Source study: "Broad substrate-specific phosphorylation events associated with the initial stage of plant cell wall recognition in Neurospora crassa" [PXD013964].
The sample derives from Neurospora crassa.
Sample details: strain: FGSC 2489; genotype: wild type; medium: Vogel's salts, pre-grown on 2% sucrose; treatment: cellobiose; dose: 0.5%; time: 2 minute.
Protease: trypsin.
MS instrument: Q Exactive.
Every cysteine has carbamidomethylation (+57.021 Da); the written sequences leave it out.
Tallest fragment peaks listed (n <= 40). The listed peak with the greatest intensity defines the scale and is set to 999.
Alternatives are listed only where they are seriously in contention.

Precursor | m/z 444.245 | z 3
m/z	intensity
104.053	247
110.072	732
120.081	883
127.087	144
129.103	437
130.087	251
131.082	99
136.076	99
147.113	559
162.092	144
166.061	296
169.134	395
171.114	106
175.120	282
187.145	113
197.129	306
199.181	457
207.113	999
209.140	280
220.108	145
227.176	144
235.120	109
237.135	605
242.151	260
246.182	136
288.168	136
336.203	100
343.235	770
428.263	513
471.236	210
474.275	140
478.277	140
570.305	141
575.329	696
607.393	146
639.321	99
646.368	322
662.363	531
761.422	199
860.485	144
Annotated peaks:
y1 +K 147.113
y2 +V 246.182
y3 +P 343.235
y4 +M 474.275
y5 +T 575.329
y5 2+ 288.168
y7 +SV 761.422
y8 +V 860.485
b4 471.236
b5 +V 570.305
y1-H2O 129.103
y1-NH3 130.087
b6-H2O 639.321
a2 207.113
internal PV-CO 169.134
internal PV 197.129
internal VH-CO 209.140
internal VH 237.135
internal VHV 336.203
immonium M 104.053
immonium H 110.072
immonium F 120.081
Peptide matches:
* SFVHVSVTMPVK, near certain, 99%
Modifications: none | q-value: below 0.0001 | Protein: Pro-apoptotic serine protease nma111 (nma111, Q7S9D2) | Residues: 548-559 | Species: Neurospora crassa